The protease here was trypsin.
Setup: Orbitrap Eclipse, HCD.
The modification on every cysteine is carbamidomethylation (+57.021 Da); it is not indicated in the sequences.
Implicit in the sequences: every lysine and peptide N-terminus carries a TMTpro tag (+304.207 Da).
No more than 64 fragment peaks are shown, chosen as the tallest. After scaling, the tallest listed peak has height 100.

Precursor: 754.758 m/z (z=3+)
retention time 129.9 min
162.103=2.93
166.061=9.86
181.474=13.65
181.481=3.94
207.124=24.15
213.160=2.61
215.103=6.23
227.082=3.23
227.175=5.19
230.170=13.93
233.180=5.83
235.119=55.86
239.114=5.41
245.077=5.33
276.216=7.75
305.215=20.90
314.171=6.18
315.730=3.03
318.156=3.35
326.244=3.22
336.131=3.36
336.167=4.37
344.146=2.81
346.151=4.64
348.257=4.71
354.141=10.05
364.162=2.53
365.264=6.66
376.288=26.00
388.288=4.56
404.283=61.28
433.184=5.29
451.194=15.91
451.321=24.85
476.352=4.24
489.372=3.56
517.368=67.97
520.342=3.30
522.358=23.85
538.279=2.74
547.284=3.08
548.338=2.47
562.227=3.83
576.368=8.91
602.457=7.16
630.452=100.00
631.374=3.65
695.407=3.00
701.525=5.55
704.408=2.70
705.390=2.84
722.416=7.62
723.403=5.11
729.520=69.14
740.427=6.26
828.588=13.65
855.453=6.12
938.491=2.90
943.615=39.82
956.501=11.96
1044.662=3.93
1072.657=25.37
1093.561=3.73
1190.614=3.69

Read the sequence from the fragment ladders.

Neutral mass 2261.252 Da (precursor m/z 754.758, 3+).

y ions: C-terminus first, starting mass water plus a proton (19.018):
y1 451.321: +432.303 = K(+304.21)
y2 522.358: +71.037 = A
y 740.427: +218.069 = a gap (could be A + M(+15.99), or M + S, in either order)
y 855.453: +115.026 = D
y 956.501: +101.048 = T
y 1093.561: +137.060 = H
y 1190.614: +97.053 = P
The gap from the last y ion to the whole peptide (MH+) is 1071.65, which corresponds to an unread stretch

b series | from N-terminus | start H+ (1.007):
b1 404.283: +403.276 = V with the terminal +304.21
b2 517.368: +113.085 = L/I
b3 630.452: +113.084 = L/I
b4 729.520: +99.068 = V
b5 828.588: +99.068 = V
b6 943.615: +115.027 = D
b7 1072.657: +129.042 = E

The steps fix VLLVVDEPHTD[gap 218.069]AK, where a mass stands for residues that they leave open. I and L are not distinguished.

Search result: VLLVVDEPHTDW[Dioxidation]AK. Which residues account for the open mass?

W[Dioxidation] accounts for the 218.069 gap (calc. 218.069).
Calculated mass 2261.255 Da; observed 2261.252 Da.

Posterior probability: 90%
Ion assignments: [(207.124, "int. PH-28"), (213.160, "int. LV"), (215.103, "int. VD"), (227.175, "int. LL"), (235.119, "int. PH"), (239.114, "int. HT"), (245.077, "int. DE"), (305.215, "tag ion"), (314.171, "int. VVD"), (318.156, "int. PHT-18"), (326.244, "int. LLV"), (336.131, "int. HTD-18"), (336.167, "int. PHT"), (344.146, "int. VDE"), (346.151, "int. EPH-18"), (354.141, "int. HTD"), (364.162, "int. EPH"), (376.288, "a(1)"), (404.283, "b(1)"), (451.194, "int. PHTD"), (451.321, "y(1)"), (489.372, "a(2)"), (517.368, "b(2)"), (522.358, "y(2)"), (538.279, "y(6)-18^2"), (547.284, "y(6)^2"), (602.457, "a(3)"), (630.452, "b(3)"), (695.407, "b(10)-18^2"), (701.525, "a(4)"), (704.408, "b(10)^2"), (722.416, "y(3)-18"), (723.403, "y(3)-17"), (729.520, "b(4)"), (740.427, "y(3)"), (828.588, "b(5)"), (855.453, "y(4)"), (938.491, "y(5)-18"), (943.615, "b(6)"), (956.501, "y(5)"), (1044.662, "a(7)"), (1072.657, "b(7)"), (1093.561, "y(6)"), (1190.614, "y(7)")]